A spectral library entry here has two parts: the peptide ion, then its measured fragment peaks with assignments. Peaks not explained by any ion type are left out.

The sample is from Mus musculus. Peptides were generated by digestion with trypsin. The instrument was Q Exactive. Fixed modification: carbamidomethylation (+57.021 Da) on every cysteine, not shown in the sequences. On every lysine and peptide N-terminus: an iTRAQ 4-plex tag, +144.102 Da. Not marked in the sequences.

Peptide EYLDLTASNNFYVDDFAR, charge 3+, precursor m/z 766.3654
(120.081,299) "F immonium"
(136.076,228) "Y immonium"
(145.108,103) "whole tag"
(158.092,56) "y1-NH3"
(175.119,333) "y1"
(202.082,43) "internal SN"
(229.130,57) "y2-NH3"
(246.156,103) "y2"
(274.152,135) "b1"
(330.129,45) "internal VDD"
(393.224,350) "y3"
(437.215,192) "b2"
(508.251,278) "y4"
(522.304,72) "a3"
(550.300,218) "b3"
(623.279,228) "y5"
(665.327,999) "b4"
(722.347,330) "y6"
(778.413,290) "b5"
(861.448,275) "b6-H2O"
(879.460,83) "b6"
(885.410,390) "y7"
(932.484,62) "b7-H2O"
(1032.478,133) "y8"
(1146.519,56) "y9"
Confidence: confident, 99%

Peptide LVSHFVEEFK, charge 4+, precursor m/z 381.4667
(102.055,59) "E immonium"
(110.071,124) "H immonium"
(120.081,999) "F immonium"
(145.108,64) "whole tag"
(219.149,38) "internal FV-CO"
(230.197,22) "a1"
(247.144,13) "internal FV"
(258.193,48) "b1"
(282.174,20) "b4-H2O²⁺"
(291.180,236) "b4²⁺"
(291.215,599) "y1"
(357.262,62) "b2"
(364.714,126) "b5²⁺"
(414.248,29) "b6²⁺"
(426.283,87) "b3-H2O"
(438.283,100) "y2"
(444.294,133) "b3"
(549.317,17) "y3-H2O"
(553.358,115) "a4"
(563.343,113) "b4-H2O"
(581.353,205) "b4"
(728.422,19) "b5"
Confidence: confident, 99%